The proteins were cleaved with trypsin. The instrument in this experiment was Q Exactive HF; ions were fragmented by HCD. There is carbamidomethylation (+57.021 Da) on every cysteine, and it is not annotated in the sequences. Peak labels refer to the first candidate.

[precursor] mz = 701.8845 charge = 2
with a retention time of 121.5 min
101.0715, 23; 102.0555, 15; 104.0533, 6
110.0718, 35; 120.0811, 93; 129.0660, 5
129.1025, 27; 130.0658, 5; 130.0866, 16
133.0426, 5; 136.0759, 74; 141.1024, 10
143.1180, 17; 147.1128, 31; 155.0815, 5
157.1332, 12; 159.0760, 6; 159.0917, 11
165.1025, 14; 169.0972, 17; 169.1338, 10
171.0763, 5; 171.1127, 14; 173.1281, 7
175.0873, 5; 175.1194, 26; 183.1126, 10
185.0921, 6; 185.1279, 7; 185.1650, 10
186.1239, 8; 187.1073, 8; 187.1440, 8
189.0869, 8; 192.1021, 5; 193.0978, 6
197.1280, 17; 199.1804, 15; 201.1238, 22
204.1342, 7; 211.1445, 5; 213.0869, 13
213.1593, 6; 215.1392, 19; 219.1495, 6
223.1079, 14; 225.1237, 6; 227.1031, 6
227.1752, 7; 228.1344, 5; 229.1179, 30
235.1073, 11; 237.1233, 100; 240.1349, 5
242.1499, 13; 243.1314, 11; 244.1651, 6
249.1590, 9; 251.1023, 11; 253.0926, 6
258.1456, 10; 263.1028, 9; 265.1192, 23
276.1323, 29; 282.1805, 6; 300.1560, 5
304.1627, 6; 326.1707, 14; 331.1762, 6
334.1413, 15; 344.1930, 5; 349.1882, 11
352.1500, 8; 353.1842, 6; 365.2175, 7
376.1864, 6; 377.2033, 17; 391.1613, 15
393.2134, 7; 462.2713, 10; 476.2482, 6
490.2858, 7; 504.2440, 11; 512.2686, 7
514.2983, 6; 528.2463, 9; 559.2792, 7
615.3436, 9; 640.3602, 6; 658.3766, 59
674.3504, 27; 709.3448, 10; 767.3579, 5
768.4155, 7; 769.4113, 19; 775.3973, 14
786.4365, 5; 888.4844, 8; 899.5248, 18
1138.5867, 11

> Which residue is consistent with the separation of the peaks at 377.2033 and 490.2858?
The residue mass of leucine or isoleucine (L/I) is 113.0841, which matches the gap of 113.0825.

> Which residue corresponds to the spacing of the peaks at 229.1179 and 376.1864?
The peaks are 147.0685 apart, matching phenylalanine (F) with residue mass 147.0684.

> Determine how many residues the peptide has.
Residue count: 12.

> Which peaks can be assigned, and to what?
imm. Q = 101.07 | imm. E = 102.06 | imm. F = 120.08 | y1-H2O = 129.10 | y1-NH3 = 130.09 | y1 = 147.11 | a2 = 201.12 | b2 = 229.12 | y2-H2O = 258.15 | internal PAL = 282.18 | b3 = 376.19 | y3 = 377.20 | internal DFQ = 391.16 | a4 = 476.25 | y4 = 490.29 | b4 = 504.24 | internal PALTE = 512.27 | y9²⁺ = 514.30 | y6-H2O = 640.36 | y6 = 658.38 | y7-NH3 = 769.41 | y7 = 786.44 | y8 = 899.52

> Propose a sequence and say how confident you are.
1. IDFQLQPALTEK (0.99)

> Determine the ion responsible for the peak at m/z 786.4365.
The annotation at m/z 786.4365 is y7, which stands for the last 7 residues (QPALTEK), charge 1+.

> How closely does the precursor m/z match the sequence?
The calculated m/z comes out at 701.8825, for an error of +2.9 ppm.

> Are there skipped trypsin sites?
Zero.